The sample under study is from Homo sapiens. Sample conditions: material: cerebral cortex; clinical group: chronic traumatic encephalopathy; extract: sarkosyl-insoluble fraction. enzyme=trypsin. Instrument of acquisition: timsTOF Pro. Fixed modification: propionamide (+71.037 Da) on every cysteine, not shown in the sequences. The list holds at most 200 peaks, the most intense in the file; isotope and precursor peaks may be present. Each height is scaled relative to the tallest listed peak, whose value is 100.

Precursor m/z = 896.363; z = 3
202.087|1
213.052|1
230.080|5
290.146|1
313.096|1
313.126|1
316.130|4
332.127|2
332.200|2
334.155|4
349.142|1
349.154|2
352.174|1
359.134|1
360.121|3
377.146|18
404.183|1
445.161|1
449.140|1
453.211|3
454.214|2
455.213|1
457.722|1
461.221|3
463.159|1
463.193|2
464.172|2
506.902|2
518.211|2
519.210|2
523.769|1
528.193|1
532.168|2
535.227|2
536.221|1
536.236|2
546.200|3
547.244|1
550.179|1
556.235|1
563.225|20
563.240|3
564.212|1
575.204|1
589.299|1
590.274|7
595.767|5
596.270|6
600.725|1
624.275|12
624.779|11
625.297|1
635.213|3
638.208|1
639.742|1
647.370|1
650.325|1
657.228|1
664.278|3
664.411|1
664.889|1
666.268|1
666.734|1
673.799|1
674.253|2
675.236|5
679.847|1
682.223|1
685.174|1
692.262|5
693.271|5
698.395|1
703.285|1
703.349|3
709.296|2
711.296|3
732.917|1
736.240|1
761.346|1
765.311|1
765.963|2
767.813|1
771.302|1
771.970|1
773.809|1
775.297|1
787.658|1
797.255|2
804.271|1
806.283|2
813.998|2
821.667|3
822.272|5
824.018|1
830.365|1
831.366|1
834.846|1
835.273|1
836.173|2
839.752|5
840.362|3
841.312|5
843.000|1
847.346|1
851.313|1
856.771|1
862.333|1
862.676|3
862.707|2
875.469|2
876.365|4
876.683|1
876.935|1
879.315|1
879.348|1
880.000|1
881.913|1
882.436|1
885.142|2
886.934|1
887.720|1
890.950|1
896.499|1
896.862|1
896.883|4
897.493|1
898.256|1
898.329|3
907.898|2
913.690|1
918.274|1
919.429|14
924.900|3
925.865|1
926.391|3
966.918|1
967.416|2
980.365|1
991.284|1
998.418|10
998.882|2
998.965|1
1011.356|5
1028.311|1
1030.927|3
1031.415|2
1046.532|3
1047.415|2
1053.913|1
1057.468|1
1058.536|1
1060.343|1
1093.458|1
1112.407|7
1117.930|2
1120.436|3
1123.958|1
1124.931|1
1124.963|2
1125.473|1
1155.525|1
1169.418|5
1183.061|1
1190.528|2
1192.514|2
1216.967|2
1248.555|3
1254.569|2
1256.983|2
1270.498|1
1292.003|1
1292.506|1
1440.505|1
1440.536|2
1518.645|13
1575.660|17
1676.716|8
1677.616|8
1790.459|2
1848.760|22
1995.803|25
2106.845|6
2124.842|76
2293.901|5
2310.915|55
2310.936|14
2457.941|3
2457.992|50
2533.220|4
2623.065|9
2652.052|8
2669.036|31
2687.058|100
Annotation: y2 at 290.146 | y3 at 453.211 | y4 at 590.274 | y5 at 703.349 | y5(2+) at 352.174 | y7 at 919.429 | y8 at 1093.458 | y8(2+) at 547.244 | y9 at 1190.528 | y9(2+) at 595.767 | y10(2+) at 624.275 | y11(2+) at 711.296 | y12 at 1518.645 | y13 at 1575.660 | y14 at 1676.716 | y16 at 1848.760 | y16(2+) at 924.900 | y17 at 1995.803 | y17(2+) at 998.418 | y18 at 2124.842 | y19 at 2310.915 | y20 at 2457.992 | b2 at 230.080 | b3 at 377.146 | b4 at 563.225 | b5 at 692.262 | b8 at 1011.356 | b9 at 1112.407 | b10 at 1169.418 | b12 at 1440.536 | b19(2+) at 1117.930 | b21(2+) at 1256.983 | y14-NH3(2+) at 830.365 | y18-H2O at 2106.845 | y18-H2O(2+) at 1053.913 | y19-NH3 at 2293.901 | b2-NH3 at 213.052 | b3-H2O at 359.134 | b3-NH3 at 360.121 | b4-NH3 at 546.200 | b5-H2O at 674.253 | b5-NH3 at 675.236 | b6-NH3 at 822.272 | b7-NH3 at 879.315 | a3 at 349.154 | a4 at 535.227 | precursor at 2687.058 | internal WE at 316.130 | internal FW at 334.155 | y9(2+) isotope at 596.270 | y10(2+) isotope at 624.779
Proposed sequence: DNFWEM(ox)GDTGPCGPCSEIHYDR
Reliability: secure, 99%
Other candidates: none found
Elemental formula: C113H159N31O40S3
Calculated monoisotopic mass: 2686.0523 Da
Cleavages seen: 18 of 21
Protein match: Alanine--tRNA ligase, cytoplasmic (AARS1, P49588)
Taxon: Homo sapiens
Order not fixed by the main ion series: D1-N2, G7-D8, S16-E17